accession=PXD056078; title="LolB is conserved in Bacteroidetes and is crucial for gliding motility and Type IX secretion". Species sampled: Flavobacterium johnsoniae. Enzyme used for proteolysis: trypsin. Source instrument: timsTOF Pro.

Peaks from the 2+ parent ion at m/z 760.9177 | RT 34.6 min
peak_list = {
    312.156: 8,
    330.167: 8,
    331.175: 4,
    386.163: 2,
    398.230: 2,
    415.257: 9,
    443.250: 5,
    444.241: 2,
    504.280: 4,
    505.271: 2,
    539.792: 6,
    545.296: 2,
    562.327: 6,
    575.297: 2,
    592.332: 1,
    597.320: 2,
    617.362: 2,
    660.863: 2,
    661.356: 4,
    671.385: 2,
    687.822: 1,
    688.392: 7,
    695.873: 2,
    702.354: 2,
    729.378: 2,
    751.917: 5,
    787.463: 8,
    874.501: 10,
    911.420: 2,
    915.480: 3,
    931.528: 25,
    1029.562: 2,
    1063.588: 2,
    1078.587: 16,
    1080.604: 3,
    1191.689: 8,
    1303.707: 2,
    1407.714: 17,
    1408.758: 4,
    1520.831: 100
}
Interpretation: LSEIFGSVALKNDK
Reliability: 0.99
Other possibilities: -
Calculated mass: 1519.8246 Da
Precursor error: -2.5 ppm
Matched intensity: 78%
Measured neutral mass: 1519.821 Da
Residues whose order the peaks leave open: L1-S2, K11-K14
Peaks accounted for: 312.156 b3-H2O; 330.167 b3; 415.257 a4; 443.250 b4; 504.280 y4; 539.792 y10 2+; 617.362 y5; 660.863 y12 2+; 671.385 y6-NH3; 688.392 y6; 695.873 y13-NH3 2+; 751.917 precursor-H2O 2+; 787.463 y7; 874.501 y8; 931.528 y9; 1078.587 y10; 1191.689 y11; 1303.707 y12-NH3; 1520.831 precursor